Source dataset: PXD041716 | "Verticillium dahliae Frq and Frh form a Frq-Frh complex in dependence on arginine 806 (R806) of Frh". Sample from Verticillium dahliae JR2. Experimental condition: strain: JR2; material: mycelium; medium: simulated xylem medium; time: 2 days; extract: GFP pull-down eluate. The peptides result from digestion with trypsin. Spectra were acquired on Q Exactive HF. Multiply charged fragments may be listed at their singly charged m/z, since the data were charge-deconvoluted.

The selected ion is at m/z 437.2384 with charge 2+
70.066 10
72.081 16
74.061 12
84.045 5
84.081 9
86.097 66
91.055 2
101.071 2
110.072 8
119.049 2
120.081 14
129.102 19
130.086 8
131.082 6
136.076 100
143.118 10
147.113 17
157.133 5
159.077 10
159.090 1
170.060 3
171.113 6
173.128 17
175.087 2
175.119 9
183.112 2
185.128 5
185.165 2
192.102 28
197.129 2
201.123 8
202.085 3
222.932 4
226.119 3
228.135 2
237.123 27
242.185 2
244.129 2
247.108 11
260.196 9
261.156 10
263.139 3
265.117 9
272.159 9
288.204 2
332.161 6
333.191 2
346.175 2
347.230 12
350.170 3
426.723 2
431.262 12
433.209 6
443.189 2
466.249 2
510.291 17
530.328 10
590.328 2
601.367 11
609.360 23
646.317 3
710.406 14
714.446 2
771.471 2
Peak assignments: 136.076 [Y immonium]; 86.097 [L/I immonium]; 237.123 [a2]; 609.360 [y5]; 129.102 [y1-H2O]; 510.291 [y4]; 173.128 [int TV-CO]; 147.113 [y1]; 72.081 [V immonium]; 710.406 [y6]; 74.061 [T immonium]; 347.230 [y3]; 247.108 [b2-H2O]; 84.081 [K-NH3 immonium]; 265.117 [b2]; 260.196 [y2]; 201.123 [int TV]; 130.086 [y1-NH3]; 332.161 [int VYS-H2O]; 350.170 [int VYS]; 263.139 [int VY]; 183.112 [int TV-H2O]; 346.175 [b3-H2O]; 242.185 [y2-H2O]
Shortlist:
1) YTVYSIK	0.99
Modifications: none; Calculated mass: 872.4644 Da; Bond coverage: 6 of 6; Residues whose order the peaks leave open: none